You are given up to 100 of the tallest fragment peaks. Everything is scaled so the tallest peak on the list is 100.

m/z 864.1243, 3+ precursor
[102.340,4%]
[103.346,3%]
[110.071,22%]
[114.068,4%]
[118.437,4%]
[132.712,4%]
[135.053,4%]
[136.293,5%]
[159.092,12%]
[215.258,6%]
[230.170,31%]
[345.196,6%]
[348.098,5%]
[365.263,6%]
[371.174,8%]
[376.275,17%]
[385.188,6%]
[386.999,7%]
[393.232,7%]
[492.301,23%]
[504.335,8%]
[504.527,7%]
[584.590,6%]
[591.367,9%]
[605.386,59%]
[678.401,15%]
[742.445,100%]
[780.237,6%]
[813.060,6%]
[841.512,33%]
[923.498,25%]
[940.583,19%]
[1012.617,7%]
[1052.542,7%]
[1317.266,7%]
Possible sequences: {"(tmt)-YVLHVVAPDWEEGSTSSQK(tmt)": "almost certain"}
Mods: a TMT 6/10/11-plex tag on the N-terminus and a TMT 6/10/11-plex tag on K19; Molecular formula: C111[13C]8H182N26[15N]2O36; Share of listed intensity explained: 78%; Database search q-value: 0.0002; Precursor neutral mass: 2589.351 Da
Fragment matches:
110.071 Imm-H
159.092 Imm-W
230.170 intact tag
376.275 y1+
393.232 b1+
492.301 b2+
504.335 y2+
591.367 y3+
605.386 b3+
678.401 y4+
742.445 b4+
841.512 b5+
923.498 y7+
940.583 b6+
1052.542 y8+

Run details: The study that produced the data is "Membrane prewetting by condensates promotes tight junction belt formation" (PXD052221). The biological source of the sample is Canis lupus familiaris. Cleaved with trypsin. Measurements were performed with Orbitrap Fusion Lumos as the instrument.